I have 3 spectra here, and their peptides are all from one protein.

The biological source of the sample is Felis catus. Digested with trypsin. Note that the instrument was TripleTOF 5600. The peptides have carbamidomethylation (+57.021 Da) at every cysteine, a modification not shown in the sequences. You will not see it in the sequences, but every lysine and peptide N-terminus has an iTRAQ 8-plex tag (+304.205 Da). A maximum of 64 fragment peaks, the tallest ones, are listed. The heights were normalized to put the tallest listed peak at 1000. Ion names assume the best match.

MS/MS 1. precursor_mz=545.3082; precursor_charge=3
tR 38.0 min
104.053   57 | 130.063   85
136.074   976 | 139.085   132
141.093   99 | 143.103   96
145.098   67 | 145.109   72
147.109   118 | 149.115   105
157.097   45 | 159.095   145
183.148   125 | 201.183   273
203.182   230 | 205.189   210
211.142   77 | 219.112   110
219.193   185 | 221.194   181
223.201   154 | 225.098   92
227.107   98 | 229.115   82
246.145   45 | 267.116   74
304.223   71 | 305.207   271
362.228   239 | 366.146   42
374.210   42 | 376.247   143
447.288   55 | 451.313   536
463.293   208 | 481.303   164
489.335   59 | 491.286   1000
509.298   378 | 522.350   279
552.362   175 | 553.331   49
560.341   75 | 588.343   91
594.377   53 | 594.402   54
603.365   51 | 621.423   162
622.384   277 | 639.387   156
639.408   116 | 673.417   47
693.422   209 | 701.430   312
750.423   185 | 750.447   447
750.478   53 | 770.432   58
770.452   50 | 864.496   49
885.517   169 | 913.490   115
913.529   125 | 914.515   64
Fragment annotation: 451.313 = y(1) +K, 552.362 = y(2) +T, 639.408 = y(3) +S, 770.432 = y(4) +M, 491.286 = b(1) +W, 588.343 = b(2) +P, 701.430 = b(3) +L, 864.496 = b(4) +Y, 463.293 = a(1), 560.341 = a(2), 104.053 = immonium M, 136.074 = immonium Y
Proposed peptide: WPLYMSTK
Confidence: firm, 99%

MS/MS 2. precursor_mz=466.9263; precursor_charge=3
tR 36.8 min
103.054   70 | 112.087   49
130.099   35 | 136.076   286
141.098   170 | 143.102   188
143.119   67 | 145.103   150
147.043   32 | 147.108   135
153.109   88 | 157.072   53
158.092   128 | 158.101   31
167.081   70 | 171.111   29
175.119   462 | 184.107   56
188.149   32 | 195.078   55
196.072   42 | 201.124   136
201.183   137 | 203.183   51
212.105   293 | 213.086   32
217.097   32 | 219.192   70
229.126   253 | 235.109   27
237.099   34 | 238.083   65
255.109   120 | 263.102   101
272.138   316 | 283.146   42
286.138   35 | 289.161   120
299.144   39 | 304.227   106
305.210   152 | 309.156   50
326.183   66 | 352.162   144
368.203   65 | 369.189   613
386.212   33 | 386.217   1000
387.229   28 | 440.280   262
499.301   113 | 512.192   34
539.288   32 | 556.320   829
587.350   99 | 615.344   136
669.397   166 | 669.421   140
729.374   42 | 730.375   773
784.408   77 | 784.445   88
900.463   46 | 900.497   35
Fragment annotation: 175.119 = y(1) +R, 289.161 = y(2) +N, 386.212 = y(3) +P, 499.301 = y(4) +L, 556.320 = y(5) +G, 669.397 = y(6) +L, 784.445 = y(7) +D, 615.344 = b(2) +YF, 730.375 = b(3) +D, 900.463 = b(5) +LG, 158.092 = y(1)-NH3, 272.138 = y(2)-NH3, 368.203 = y(3)-H2O, 369.189 = y(3)-NH3, 539.288 = y(5)-NH3, 440.280 = a(1), 587.350 = a(2), 143.119 = internal LG-CO, 171.111 = internal LG, 184.107 = internal PN-CO, 212.105 = internal PN, 235.109 = internal FD-CO, 263.102 = internal FD, 286.138 = internal DLG, 112.087 = immonium R-NH3, 136.076 = immonium Y, 305.210 = intact tag
Proposed peptide: YFDLGLPNR
Confidence: firm, 99%

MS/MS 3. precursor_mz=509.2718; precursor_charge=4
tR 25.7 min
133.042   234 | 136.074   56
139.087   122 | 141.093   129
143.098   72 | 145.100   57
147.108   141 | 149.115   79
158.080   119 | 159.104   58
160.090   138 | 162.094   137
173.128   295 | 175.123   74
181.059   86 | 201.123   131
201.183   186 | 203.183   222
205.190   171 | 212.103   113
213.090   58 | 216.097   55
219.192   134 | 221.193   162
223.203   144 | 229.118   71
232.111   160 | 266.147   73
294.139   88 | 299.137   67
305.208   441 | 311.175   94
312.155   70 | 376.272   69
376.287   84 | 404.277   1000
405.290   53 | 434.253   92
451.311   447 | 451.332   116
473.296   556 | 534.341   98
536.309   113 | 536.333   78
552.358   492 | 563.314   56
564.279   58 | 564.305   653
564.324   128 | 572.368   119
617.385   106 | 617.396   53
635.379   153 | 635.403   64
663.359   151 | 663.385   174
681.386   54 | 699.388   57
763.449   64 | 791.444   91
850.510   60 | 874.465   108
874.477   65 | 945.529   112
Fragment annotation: 451.311 = y(1) +K, 552.358 = y(2) +T, 699.388 = y(3) +M(ox), 404.277 = b(1) +V, 564.305 = b(2) +C, 663.385 = b(3) +V, 791.444 = b(4) +Q, 534.341 = y(2)-H2O, 681.386 = y(3)-H2O, 763.449 = y(5)-CH4SO, 874.477 = b(5)-H2O, 376.287 = a(1), 536.309 = a(2), 635.379 = a(3), 216.097 = internal SGA, 133.042 = immonium C(cam), 305.208 = intact tag
Proposed peptide: VCVQTVESGAM(ox)TK
Confidence: firm, 99%

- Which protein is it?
  Isocitrate dehydrogenase [NADP] (IDH2, A0ABI7YM89).

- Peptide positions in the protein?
  YFDLGLPNR (81-89), WPLYMSTK (244-251), VCVQTVESGAMTK (401-413).

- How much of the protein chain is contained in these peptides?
  The peptides include 30 of the 452 residues of the protein (7%).